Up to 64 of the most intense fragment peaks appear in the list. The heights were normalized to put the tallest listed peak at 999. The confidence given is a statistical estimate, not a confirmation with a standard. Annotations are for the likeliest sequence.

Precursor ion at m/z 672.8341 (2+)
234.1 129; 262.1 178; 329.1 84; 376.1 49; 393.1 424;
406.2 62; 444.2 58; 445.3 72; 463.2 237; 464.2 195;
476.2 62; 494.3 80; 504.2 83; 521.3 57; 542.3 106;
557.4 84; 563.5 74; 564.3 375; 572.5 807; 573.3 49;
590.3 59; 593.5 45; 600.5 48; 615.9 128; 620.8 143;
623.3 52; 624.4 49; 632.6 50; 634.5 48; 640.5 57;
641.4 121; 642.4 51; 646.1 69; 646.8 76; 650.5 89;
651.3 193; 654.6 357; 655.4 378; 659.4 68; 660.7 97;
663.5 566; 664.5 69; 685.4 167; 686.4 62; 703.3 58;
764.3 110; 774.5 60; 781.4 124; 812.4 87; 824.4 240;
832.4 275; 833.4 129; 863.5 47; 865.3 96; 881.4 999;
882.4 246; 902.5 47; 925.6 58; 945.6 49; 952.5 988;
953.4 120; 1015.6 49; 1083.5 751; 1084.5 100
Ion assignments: y4 406.2; y5 +G 463.2; y6 +T 564.3; y8 +FI 824.4; y9 +G 881.4; y10 +A 952.5; y11 +M 1083.5; y11^2 542.3; y12^2 +F 615.9; b2 +NF 262.1; b3 +M 393.1; b4 +A 464.2; b5 +G 521.3; b7 +FI 781.4; b8 +T 882.4; y5-H2O 445.3; y7-H2O 659.4; y9-H2O 863.5; b3-NH3 376.1; b5-NH3 504.2; b6-NH3 651.3; b7-NH3 764.3; b8-NH3 865.3; a2 234.1; parent-H2O^2 663.5; y10 isotope 953.4; y11 isotope 1084.5
Leading candidate: NFMAGFITGTTGK (confidence 99%)
Formula: C60H93N15O18S
Monoisotopic mass: 1343.6544 Da
Mass error: -0.5 ppm
Intensity explained: 62%
Bond coverage: 8 of 12
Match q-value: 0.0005
Precursor neutral mass: 1343.654 Da

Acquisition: Proteolysis was carried out with trypsin. Acquisition: CID on LTQ Orbitrap Velos. Low-resolution MS/MS; allow 0.5 m/z on fragment masses.